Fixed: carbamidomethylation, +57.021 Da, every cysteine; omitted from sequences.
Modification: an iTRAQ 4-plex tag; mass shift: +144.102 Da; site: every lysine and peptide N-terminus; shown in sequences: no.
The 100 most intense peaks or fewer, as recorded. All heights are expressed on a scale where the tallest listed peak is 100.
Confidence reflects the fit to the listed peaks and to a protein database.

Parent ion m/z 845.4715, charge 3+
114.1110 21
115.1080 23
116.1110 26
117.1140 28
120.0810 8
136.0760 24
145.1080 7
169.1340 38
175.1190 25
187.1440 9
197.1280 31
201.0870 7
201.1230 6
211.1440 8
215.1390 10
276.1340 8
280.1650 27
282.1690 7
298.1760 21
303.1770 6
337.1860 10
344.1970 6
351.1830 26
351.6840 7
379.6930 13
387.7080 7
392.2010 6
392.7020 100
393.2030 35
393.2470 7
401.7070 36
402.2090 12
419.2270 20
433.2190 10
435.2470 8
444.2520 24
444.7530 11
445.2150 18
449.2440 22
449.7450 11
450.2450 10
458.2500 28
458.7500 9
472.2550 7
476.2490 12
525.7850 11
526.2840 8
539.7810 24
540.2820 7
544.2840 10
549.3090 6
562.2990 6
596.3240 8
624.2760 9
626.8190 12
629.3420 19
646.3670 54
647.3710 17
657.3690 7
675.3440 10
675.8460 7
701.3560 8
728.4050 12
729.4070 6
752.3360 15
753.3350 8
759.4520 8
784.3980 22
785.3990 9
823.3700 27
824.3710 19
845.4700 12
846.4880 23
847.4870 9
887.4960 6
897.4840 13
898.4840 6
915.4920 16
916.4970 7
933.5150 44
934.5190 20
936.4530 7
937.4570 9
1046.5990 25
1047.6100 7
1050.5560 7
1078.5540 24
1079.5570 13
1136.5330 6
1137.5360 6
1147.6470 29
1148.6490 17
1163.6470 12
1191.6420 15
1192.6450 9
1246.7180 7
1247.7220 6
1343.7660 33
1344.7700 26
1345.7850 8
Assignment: HHGPQTLYLPVTLSSIPVFQR
Probability correct: 0.99
Other contenders: none
Modifications: only the fixed ones
Theoretical neutral mass: 2533.3927 Da
Intensity explained: 78%
Bond coverage: 17 of 20
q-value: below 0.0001
From protein: Neutral alpha-glucosidase AB (Ganab, Q8BHN3)
Residues: 785-805
Protein's organism: Mus musculus
Residues whose order the peaks leave open: P4-Q5, V18-F19
Fragment ions: [(114.1110, "reporter"), (115.1080, "reporter"), (116.1110, "reporter"), (117.1140, "reporter"), (120.0810, "imm F"), (136.0760, "imm Y"), (145.1080, "cleaved tag"), (169.1340, "PV-CO internal"), (175.1190, "y1"), (187.1440, "TL-CO internal"), (197.1280, "PV internal"), (201.1230, "VT internal"), (211.1440, "LP internal"), (215.1390, "TL internal"), (276.1340, "FQ internal"), (280.1650, "PVT-H2O internal"), (282.1690, "b1"), (298.1760, "PVT internal"), (303.1770, "y2"), (344.1970, "PVF internal"), (351.1830, "b5++"), (351.6840, "b5++ M+1"), (392.7020, "b6-H2O++"), (393.2030, "b6-H2O++ M+1"), (401.7070, "b6++"), (402.2090, "b6++ M+1"), (419.2270, "b2"), (433.2190, "y3-NH3"), (449.2440, "b7-H2O++"), (449.7450, "b7-H2O++ M+1"), (450.2450, "b7-H2O++ M+2"), (458.2500, "b7++"), (458.7500, "b7++ M+1"), (472.2550, "PVFQ internal"), (476.2490, "b3"), (539.7810, "b8++"), (540.2820, "b8++ M+1"), (549.3090, "y4"), (596.3240, "b9++"), (629.3420, "y5-NH3"), (646.3670, "y5"), (647.3710, "y5 M+1"), (701.3560, "b5"), (759.4520, "y6"), (784.3980, "b6-H2O"), (785.3990, "b6-H2O M+1"), (845.4700, "p+++"), (887.4960, "a7"), (897.4840, "b7-H2O"), (898.4840, "b7-H2O M+1"), (915.4920, "b7"), (916.4970, "b7 M+1"), (933.5150, "y8"), (934.5190, "y8 M+1"), (1046.5990, "y9"), (1047.6100, "y9 M+1"), (1050.5560, "a8"), (1078.5540, "b8"), (1079.5570, "b8 M+1"), (1147.6470, "y10"), (1148.6490, "y10 M+1"), (1163.6470, "a9"), (1191.6420, "b9"), (1192.6450, "b9 M+1"), (1246.7180, "y11"), (1247.7220, "y11 M+1"), (1343.7660, "y12"), (1344.7700, "y12 M+1"), (1345.7850, "y12 M+2")]

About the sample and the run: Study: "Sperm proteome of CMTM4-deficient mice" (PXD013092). The material is from Mus musculus. Sample details: material: sperm; itraq mix: Cmtm4 knockout and wild type. The sample was digested using trypsin. What were the spectra measured on? Q Exactive.